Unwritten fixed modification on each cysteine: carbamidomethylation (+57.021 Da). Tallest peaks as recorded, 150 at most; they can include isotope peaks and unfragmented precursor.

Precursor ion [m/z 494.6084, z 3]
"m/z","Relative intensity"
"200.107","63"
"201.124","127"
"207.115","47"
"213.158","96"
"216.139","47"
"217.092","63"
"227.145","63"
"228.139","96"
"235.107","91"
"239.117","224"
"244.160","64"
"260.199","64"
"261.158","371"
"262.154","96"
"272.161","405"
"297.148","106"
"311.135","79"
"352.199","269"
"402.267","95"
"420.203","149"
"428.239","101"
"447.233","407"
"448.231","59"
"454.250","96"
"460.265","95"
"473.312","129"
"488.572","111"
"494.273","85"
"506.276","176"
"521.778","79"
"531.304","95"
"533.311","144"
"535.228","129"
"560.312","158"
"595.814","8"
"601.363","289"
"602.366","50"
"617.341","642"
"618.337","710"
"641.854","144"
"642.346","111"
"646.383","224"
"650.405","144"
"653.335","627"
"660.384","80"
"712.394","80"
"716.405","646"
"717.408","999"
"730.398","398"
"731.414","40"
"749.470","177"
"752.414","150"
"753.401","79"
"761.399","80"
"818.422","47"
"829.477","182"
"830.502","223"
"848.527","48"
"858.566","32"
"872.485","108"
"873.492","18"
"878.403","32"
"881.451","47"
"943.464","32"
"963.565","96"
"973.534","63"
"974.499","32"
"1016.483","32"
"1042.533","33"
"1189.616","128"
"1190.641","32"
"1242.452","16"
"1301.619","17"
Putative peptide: THLPGFVEQAAALK, confident
PTMs: none | Molecular formula: C68H108N18O19 | Precursor error: -0.3 ppm | Share of listed intensity explained: 24% | Cleavages seen: 9 of 13 | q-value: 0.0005 | Precursor neutral mass: 1480.803 Da
Peak assignments:
239.117	b2
260.199	y2
352.199	b3
402.267	y4
473.312	y5
506.276	b5
601.363	y6
602.366	y6 iso1
653.335	b6
712.394	y7-18
730.398	y7
752.414	b7
829.477	y8
881.451	b8

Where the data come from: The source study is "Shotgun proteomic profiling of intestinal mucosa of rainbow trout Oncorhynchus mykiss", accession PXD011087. The sample was obtained from Oncorhynchus mykiss. The sample: material: posterior intestinal mucosa; treatment: Yersinia ruckeri biotype 1 (CSF007-82) bath exposure; time: 3 days post exposure; extract: FASP tryptic digest. Protein digestion was performed with trypsin. Note that the instrument was TripleTOF 5600.